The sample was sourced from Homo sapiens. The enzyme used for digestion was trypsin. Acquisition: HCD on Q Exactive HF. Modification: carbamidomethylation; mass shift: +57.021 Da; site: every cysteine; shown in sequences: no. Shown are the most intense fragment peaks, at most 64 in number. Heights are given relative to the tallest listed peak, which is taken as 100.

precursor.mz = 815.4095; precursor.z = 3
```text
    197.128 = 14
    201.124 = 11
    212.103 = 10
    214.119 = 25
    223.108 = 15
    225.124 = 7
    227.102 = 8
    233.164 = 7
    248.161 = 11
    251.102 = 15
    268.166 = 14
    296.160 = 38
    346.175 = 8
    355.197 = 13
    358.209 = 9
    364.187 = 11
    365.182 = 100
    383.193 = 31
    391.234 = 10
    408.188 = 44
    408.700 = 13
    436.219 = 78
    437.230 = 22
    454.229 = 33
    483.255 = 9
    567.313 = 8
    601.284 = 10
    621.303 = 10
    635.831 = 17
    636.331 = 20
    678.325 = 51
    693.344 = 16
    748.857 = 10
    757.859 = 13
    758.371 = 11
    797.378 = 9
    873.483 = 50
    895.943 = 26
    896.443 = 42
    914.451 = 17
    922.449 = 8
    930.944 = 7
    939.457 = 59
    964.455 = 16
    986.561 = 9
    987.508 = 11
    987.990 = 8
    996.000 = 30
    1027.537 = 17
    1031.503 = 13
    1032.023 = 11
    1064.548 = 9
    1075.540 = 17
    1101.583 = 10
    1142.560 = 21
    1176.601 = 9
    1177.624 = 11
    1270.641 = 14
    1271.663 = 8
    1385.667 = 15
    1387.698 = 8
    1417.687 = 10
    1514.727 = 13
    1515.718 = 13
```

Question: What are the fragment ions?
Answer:
a2 197.128
internal-LS 201.124
internal-NV 214.119
internal-SY-CO 223.108
b2 225.124
y2 248.161
internal-SY 251.102
a3 268.166
b3 296.160
internal-LSY-H2O 346.175
a4 355.197
internal-LSY 364.187
b4-H2O 365.182
b4 383.193
y3 408.188
b5-H2O 436.219
b5 454.229
b6 567.313
y5 621.303
y11++ 635.831
b7-H2O 636.331
y6 678.325
y12++ 693.344
y13-H2O++ 748.857
y13++ 757.859
y7-H2O 797.378
y15++ 895.943
y8-H2O 896.443
y8 914.451
y16-NH3++ 930.944
y16++ 939.457
y17++ 996.000
y9 1027.537
y10 1142.560
b13 1417.687
y13 1514.727
y13 13C 1515.718

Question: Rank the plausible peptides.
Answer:
1. [Gln->pyro-Glu]-QLASALSYLEDKDLVHGNVCTK	99%

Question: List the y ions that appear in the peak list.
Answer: y2, y3, y5, y6, y8, y9, y10, y11, y12, y13, y15, y16 and y17.